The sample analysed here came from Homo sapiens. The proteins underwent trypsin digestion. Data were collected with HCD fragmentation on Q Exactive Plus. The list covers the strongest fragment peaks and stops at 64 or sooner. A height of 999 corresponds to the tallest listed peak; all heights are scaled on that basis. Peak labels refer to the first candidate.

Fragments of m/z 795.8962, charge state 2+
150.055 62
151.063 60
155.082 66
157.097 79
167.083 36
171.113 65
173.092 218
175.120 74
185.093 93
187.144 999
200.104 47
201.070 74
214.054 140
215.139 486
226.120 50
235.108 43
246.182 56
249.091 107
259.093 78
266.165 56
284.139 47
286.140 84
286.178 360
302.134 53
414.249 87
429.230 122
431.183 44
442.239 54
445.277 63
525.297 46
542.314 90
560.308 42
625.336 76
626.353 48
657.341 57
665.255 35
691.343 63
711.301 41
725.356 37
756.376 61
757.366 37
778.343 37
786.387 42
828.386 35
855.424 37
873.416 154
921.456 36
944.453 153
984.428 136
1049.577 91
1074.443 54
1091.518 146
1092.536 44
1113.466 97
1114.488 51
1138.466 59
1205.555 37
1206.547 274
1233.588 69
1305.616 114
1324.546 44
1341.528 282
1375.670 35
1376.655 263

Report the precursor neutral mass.
1589.778 Da = 2 × (m/z − 1.00728).

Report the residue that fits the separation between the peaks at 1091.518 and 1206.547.
With a residue mass of 115.027, aspartate (D) matches the gap of 115.029.

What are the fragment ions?
187.144: a2, 215.139: b2, 286.178: b3, 1206.547: y10, 1376.655: y12, 873.416: y7, 944.453: y8, 1091.518: y9, 429.230: y3, 1305.616: y11, 542.314: y4, 286.140: int AVD, 171.113: int AV, 657.341: y5, 266.165: y2, 786.387: y6

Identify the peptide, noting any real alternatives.
TIAVDFASEDIYDK[Label:2H(4)]
Certainty: 99%

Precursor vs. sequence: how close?
The mass error is +1.0 ppm, as the calculated m/z is 795.8954.